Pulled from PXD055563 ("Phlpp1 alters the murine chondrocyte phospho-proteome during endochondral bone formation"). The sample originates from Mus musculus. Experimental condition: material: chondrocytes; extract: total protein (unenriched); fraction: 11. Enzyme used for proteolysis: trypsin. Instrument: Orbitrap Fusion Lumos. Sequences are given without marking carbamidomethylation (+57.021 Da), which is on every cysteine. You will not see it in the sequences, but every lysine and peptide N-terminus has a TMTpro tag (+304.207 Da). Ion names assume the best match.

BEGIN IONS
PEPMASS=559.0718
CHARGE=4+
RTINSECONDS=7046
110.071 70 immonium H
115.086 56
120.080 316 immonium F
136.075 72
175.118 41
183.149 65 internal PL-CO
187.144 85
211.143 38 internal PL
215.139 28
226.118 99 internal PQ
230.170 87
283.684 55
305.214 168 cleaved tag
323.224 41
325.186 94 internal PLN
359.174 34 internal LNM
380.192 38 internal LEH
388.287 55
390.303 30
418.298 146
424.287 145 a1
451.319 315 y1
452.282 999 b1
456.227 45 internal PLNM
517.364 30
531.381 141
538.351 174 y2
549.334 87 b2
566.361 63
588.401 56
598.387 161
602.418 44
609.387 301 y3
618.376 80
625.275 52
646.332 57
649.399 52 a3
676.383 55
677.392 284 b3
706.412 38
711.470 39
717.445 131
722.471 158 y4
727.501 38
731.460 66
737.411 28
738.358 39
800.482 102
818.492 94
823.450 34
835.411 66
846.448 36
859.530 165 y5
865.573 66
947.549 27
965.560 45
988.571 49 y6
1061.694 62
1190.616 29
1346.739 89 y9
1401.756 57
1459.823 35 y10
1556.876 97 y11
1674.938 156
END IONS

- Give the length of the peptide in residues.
  14 residues long.

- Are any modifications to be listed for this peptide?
  Nope.

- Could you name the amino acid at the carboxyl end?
  Residue: lysine (K).

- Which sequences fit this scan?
  1. FPQPLNMLEHLASK	0.99
Probable second peptide in the scan: IIADTFLFK (3+), giving b2 531.381, y2 598.387, b3 602.418, y3 711.470, b4 717.445, b5 818.492, b6 965.560